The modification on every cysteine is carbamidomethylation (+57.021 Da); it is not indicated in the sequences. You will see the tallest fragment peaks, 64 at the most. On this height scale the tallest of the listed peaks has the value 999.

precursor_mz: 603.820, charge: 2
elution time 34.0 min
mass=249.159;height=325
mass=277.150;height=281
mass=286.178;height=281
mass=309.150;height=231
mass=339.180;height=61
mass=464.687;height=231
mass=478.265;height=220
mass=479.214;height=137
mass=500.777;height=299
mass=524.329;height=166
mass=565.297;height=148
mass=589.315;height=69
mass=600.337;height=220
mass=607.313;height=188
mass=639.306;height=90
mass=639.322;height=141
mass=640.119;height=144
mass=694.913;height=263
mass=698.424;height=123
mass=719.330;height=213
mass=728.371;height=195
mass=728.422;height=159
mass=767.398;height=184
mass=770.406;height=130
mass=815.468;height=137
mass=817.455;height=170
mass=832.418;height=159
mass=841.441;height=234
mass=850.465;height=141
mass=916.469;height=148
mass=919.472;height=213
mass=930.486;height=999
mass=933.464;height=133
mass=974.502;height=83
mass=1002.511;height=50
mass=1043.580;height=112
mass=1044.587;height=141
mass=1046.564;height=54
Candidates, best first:
* YLDSKPQTLAA (confident, 99%)
Monoisotopic mass: 1205.6292 Da
Matched intensity: 46%
Bonds covered: 8 of 10
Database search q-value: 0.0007
Measured neutral mass: 1205.625 Da
Order not fixed by the main ion series: P6-Q7
Peaks accounted for: {"a2": 249.159, "b2": 277.150, "internal TLA": 286.178, "b4": 479.214, "y6": 600.337, "b5": 607.313, "y7": 728.422, "y8": 815.468, "b7": 832.418, "y9": 930.486, "b8": 933.464, "y10": 1043.580, "y10 13C": 1044.587, "b9": 1046.564}

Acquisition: The specimen is from Flavobacterium johnsoniae. Sample details: medium: CYE medium. Proteins were digested with trypsin. The measurements were made on timsTOF Pro.